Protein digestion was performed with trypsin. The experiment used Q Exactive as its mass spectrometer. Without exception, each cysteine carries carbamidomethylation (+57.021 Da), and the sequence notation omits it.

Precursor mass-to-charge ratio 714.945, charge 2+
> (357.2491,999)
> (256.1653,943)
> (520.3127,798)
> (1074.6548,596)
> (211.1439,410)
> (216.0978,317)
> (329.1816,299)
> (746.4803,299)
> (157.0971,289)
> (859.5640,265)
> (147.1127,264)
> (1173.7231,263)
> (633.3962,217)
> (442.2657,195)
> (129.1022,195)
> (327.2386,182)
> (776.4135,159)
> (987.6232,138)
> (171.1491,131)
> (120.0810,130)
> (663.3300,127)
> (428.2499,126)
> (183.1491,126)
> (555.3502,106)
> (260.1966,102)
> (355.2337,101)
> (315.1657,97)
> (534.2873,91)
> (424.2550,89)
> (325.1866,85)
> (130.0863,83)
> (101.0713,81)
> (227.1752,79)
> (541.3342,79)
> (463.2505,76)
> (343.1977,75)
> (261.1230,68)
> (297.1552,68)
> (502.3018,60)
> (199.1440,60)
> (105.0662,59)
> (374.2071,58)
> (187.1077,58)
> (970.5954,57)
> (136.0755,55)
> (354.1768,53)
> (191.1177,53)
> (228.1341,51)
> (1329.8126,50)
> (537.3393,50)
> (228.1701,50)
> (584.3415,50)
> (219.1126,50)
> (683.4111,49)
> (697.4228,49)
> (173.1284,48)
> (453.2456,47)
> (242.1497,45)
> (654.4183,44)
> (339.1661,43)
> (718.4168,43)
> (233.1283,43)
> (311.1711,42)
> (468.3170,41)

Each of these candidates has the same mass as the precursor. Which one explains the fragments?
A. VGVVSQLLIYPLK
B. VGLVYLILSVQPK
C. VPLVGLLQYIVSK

Final answer: A, VGVVSQLLIYPLK.

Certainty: very high
Peak identities:
immonium Q: 101.0713
a2: 129.1022
y1-NH3: 130.0863
immonium Y: 136.0755
y1: 147.1127
b2: 157.0971
int(VV-CO): 171.1491
int(PL-CO): 183.1491
int(VS): 187.1077
int(VV): 199.1440
int(PL): 211.1439
int(LL): 227.1752
a3: 228.1701
int(YP-CO): 233.1283
int(QL): 242.1497
b3: 256.1653
y2: 260.1966
int(YP): 261.1230
int(VSQ-H2O): 297.1552
int(VSQ): 315.1657
a4: 327.2386
int(GVVS): 343.1977
b4: 355.2337
y3: 357.2491
int(IYP): 374.2071
b5-H2O: 424.2550
b5: 442.2657
int(QLLI): 468.3170
y4-H2O: 502.3018
y4: 520.3127
y5: 633.3962
b7: 683.4111
y6: 746.4803
y7: 859.5640
y8-NH3: 970.5954
y8: 987.6232
y9: 1074.6548
y10: 1173.7231
y12: 1329.8126
Likely interfering peptide: SQLVQQVASINSLLEASQTK (3+), giving b2 216.0978, b3 329.1816, b4 428.2499, y4 463.2505, y5 534.2873, y6 663.3300, y7 776.4135